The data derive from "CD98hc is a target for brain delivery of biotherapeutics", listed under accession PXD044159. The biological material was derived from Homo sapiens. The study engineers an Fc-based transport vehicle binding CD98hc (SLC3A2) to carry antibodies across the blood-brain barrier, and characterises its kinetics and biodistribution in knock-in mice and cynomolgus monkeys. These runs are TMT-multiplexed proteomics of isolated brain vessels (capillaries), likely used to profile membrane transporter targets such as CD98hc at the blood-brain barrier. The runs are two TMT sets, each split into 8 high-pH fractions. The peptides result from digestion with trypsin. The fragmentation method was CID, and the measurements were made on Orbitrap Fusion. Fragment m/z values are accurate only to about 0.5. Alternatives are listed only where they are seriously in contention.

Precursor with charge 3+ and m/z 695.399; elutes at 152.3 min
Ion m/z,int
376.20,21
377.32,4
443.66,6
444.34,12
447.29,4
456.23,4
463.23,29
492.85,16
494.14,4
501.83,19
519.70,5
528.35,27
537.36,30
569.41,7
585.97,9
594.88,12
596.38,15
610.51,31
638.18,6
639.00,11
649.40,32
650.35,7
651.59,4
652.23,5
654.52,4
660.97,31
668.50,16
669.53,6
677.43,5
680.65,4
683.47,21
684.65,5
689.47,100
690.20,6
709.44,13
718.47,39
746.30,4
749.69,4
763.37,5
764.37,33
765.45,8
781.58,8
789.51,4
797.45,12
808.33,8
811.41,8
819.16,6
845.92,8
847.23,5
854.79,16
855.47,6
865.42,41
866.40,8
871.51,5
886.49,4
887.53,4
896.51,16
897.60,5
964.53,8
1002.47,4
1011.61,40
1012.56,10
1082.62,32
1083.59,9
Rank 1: (tmt)-ILLVIDDAHTDWSK(tmt) (prob. 99%)
Modified residues: a TMT 6/10/11-plex tag on the N-terminus and a TMT 6/10/11-plex tag on K14 | Molecular formula: C90[13C]8H156N20[15N]2O27 | Theoretical neutral mass: 2083.1719 Da | Bond coverage: 13 of 13 | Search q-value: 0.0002 | Protein: Synapsin-3 (SYN3, O14994) | Protein's organism: Homo sapiens
Peak annotations:
mz,ion
376.20,y1
377.32,y1 isotope
456.23,b2
463.23,y2
501.83,y6²⁺
528.35,y7-H2O²⁺
537.36,y7²⁺
569.41,b3
585.97,y8-H2O²⁺
594.88,y8²⁺
610.51,b9²⁺
649.40,y3
660.97,b10²⁺
668.50,b4
669.53,b4 isotope
689.47,p-H2O³⁺
718.47,b11²⁺
764.37,y4
765.45,y4 isotope
781.58,b5
811.41,b12²⁺
845.92,b13-H2O²⁺
854.79,b13²⁺
865.42,y5
866.40,y5 isotope
871.51,y13²⁺
896.51,b6
897.60,b6 isotope
1002.47,y6
1011.61,b7
1012.56,b7 isotope
1082.62,b8
1083.59,b8 isotope